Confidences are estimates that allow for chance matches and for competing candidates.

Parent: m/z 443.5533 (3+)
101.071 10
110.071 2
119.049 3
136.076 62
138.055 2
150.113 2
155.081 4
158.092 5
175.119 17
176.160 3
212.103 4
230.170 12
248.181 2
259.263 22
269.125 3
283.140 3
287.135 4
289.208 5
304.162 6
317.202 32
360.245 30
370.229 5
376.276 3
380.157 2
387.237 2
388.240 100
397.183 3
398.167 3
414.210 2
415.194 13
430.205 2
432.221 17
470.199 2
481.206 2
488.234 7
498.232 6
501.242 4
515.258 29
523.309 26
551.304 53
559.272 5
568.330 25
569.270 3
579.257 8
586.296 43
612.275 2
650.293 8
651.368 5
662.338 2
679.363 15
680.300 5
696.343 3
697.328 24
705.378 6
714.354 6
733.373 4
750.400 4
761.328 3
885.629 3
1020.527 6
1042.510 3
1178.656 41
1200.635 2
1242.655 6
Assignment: [TMT6plex]-SAYQAM[Oxidation]QER (almost certain, 99%)
Mods: a TMT 6/10/11-plex tag on the N-terminus and oxidation on M6
Elemental formula: C52[13C]4H90N15[15N]O19S
Error: -1.0 ppm
Matched intensity: 70%
Backbone bonds with an ion: 8 of 8
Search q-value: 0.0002
From protein: ATP synthase gamma chain (atpG, P37810)
Protein's organism: Bacillus subtilis
Measured neutral mass: 1327.638 Da
Stretches of unproven order: none
Ions assigned: immonium Q at 101.071, immonium Y at 136.076, y1-NH3 at 158.092, y1 at 175.119, cleaved tag at 230.170, y2-NH3 at 287.135, a1 at 289.208, y2 at 304.162, b1 at 317.202, a2 at 360.245, b2-H2O at 370.229, b2 at 388.240, y3-H2O at 414.210, y3-NH3 at 415.194, y3 at 432.221, y4-CH4SO at 515.258, a3 at 523.309, b3 at 551.304, y4 at 579.257, y5-CH4SO at 586.296, y5 at 650.293, a4 at 651.368, b4-NH3 at 662.338, b4 at 679.363, y6-CH4SO at 714.354, b5-NH3 at 733.373, b5 at 750.400, y6-NH3 at 761.328

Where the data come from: Source organism: Bacillus subtilis PY79. The sample: strain: PY79; material: mature spores; extract: high pH reversed-phase peptide fraction; fraction: 2. The digesting enzyme was trypsin. The spectra were recorded on Orbitrap Fusion.